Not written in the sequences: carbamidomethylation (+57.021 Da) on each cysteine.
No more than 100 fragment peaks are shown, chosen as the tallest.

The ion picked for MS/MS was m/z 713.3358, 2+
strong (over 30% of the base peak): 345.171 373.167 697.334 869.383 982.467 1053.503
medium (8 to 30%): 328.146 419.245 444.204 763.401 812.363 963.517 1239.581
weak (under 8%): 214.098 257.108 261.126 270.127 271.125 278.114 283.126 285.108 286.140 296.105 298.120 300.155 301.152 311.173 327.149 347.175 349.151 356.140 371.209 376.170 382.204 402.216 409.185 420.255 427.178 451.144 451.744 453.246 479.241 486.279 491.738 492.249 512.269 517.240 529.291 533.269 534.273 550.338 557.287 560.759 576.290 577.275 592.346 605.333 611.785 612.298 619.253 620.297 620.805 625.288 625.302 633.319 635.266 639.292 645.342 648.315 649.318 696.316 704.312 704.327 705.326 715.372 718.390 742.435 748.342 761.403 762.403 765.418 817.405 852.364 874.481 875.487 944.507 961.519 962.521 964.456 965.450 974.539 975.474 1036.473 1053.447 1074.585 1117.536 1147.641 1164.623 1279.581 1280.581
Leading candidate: WWALGDYDMIR
Certainty: confident
PTMs: none
Molecular formula: C67H92N16O17S
Calculated mass: 1424.6547 Da
Intensity explained: 67%
Neutral mass: 1424.657 Da
Residues the ladder does not order: M9-R11
Ion assignments:
mz,ion
419.245,y_3
534.273,y_4
697.334,y_5
812.363,y_6
869.383,y_7
982.467,y_8
491.738,y_8^2
1053.503,y_9
1239.581,y_10
620.297,y_10^2
373.167,b_2
444.204,b_3
557.287,b_4
402.216,y_3-17
517.240,y_4-17
852.364,y_7-17
964.456,y_8-18
965.450,y_8-17
1036.473,y_9-17
611.785,y_10-17^2
345.171,a_2
529.291,a_4
704.327,p-18^2
286.140,internal LGD
371.209,internal WAL
451.144,internal GDYD

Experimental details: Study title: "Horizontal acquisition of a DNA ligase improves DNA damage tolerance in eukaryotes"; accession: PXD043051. Organism: Adineta vaga. Sample details: material: whole animal soluble protein extract. The digesting enzyme was trypsin. Which instrument? timsTOF Pro.